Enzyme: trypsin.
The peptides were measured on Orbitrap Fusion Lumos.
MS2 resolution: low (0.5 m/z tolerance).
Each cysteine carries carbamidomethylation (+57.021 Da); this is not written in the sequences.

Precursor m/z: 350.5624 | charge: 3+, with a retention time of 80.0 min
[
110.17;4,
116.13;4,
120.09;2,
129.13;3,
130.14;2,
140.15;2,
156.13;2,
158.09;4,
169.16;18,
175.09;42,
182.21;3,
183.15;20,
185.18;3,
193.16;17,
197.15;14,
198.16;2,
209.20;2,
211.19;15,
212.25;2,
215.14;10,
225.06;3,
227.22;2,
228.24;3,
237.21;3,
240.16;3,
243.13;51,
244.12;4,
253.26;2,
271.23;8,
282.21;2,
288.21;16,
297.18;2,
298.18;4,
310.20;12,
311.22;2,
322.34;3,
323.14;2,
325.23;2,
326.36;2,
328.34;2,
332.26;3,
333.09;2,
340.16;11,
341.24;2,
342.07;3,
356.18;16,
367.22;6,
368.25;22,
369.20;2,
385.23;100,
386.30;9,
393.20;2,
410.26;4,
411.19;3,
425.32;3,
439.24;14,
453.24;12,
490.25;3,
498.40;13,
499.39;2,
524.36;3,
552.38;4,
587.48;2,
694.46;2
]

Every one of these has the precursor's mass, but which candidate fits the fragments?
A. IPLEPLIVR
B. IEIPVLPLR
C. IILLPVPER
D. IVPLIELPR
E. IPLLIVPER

The peptide is IEIPVLPLR (B). b and y ions matched to peaks: 3 for A, 10 for B, 5 for C, 4 for D and 2 for E.

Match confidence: almost certain, 99%
Peak assignments: 385.23 = y3; 243.13 = b2; 175.09 = y1; 368.25 = y3-NH3; 193.16 = y3^2; 288.21 = y2; 356.18 = b3; 498.40 = y4; 453.24 = b4; 215.14 = a2; 386.30 = y3+i; 367.22 = y3-H2O; 158.09 = y1-NH3; 552.38 = b5; 225.06 = b2-H2O; 369.20 = y3-NH3+i; 499.39 = y4+i; 694.46 = y6